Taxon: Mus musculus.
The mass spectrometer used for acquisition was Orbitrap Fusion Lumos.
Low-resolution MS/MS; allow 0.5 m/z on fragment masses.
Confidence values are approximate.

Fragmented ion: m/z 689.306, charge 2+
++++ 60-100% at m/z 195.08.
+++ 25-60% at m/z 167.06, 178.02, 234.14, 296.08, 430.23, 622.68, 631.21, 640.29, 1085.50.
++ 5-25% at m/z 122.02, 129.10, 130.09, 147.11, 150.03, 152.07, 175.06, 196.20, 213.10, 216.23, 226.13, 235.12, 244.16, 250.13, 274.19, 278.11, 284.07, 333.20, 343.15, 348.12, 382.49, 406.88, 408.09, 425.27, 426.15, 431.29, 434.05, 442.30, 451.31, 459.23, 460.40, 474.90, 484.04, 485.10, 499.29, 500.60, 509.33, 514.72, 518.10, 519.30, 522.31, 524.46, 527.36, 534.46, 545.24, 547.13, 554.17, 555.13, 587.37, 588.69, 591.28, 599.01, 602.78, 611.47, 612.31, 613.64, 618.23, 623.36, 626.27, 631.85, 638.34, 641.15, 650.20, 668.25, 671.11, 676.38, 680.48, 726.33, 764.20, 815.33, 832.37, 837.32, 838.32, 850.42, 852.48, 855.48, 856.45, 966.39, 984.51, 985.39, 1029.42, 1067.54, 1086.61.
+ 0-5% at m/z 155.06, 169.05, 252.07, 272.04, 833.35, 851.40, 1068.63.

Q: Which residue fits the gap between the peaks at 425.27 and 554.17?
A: The spacing comes out at 128.90. That corresponds to glutamate (E), residue mass 129.04.

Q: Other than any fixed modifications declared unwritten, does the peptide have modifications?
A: Yes, it has phosphorylation on S8.

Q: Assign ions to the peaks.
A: 147.11 = y1+ | 234.14 = y2+ | 333.20 = y3+ | 430.23 = y4+ | 195.08 = b2+ | 296.08 = b3+ | 425.27 = b4+ | 554.17 = b5+ | 668.25 = b6+ | 129.10 = y1-H2O+ | 130.09 = y1-NH3+ | 499.29 = y5-H3PO4+ | 612.31 = y6-H3PO4+ | 726.33 = y7-H3PO4+ | 855.48 = y8-H3PO4+ | 984.51 = y9-H3PO4+ | 1085.50 = y10-H3PO4+ | 178.02 = b2-NH3+ | 278.11 = b3-H2O+ | 650.20 = b6-H2O+ | 850.42 = b8-H3PO4+ | 167.06 = a2+ | 431.29 = y4+ iso1 | 851.40 = b8-H3PO4+ iso1 | 985.39 = y9-H3PO4+ iso1 | 1086.61 = y10-H3PO4+ iso1

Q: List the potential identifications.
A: {"GHTEENLS[+79.9663]PVSK": "99%"}

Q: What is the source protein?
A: Soluble lamin-associated protein of 75 kDa (Fam169a, Q5XG69), residues 505 to 516.